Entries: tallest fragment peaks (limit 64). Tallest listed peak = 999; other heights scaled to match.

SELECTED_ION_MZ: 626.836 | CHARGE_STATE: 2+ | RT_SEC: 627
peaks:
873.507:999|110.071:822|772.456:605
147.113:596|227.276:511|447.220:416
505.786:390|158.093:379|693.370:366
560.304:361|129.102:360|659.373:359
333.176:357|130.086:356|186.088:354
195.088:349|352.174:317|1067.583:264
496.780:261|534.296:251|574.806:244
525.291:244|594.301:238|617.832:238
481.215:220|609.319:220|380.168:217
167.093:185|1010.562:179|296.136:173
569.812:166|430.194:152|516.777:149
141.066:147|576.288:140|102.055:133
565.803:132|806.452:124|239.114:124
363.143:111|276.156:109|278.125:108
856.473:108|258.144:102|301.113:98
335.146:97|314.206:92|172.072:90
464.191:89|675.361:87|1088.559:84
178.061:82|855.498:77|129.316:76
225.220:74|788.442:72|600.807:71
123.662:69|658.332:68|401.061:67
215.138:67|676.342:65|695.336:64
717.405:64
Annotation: 873.51: y8+ | 110.07: imm. H | 772.46: y7+ | 147.11: y1+ | 447.22: y4+ | 505.79: y9++ | 158.09: a2+ | 693.37: b7+ | 560.30: y5+ | 129.10: y1-H2O+ | 659.37: y6+ | 333.18: y3+ | 130.09: y1-NH3+ | 186.09: b2+ | 195.09: int(GH) | 352.17: a4+ | 1067.58: y10+ | 496.78: y9-H2O++ | 534.30: y10++ | 525.29: y10-H2O++ | 594.30: b6+ | 617.83: prec-H2O++ | 481.22: b5+ | 380.17: b4+ | 167.09: int(GH-CO) | 1010.56: y9+ | 296.14: int(GHT) | 569.81: y11++ | 430.19: y4-NH3+ | 576.29: b6-H2O+ | 102.06: imm. E | 806.45: b8+ | 239.11: int(HT) | 363.14: b4-NH3+ | 276.16: y2+ | 278.13: int(GHT-H2O) | 856.47: y8-NH3+ | 258.14: y2-H2O+ | 301.11: int(NGE) | 314.21: int(TLV) | 172.07: int(NG) | 464.19: b5-NH3+ | 675.36: b7-H2O+ | 1088.56: b11-H2O+ | 855.50: y8-H2O+ | 788.44: b8-H2O+ | 215.14: int(TL) | 676.34: b7-NH3+
Candidates, best first:
1. NAGHTLVINGEK [99%]
Elemental formula: C53H89N17O18 | Calculated mass: 1251.6571 Da | Bond coverage: 11 of 11 | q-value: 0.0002 | Order not shown by the fragments: none

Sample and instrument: The peptides result from digestion with trypsin. Fragmentation was carried out by HCD.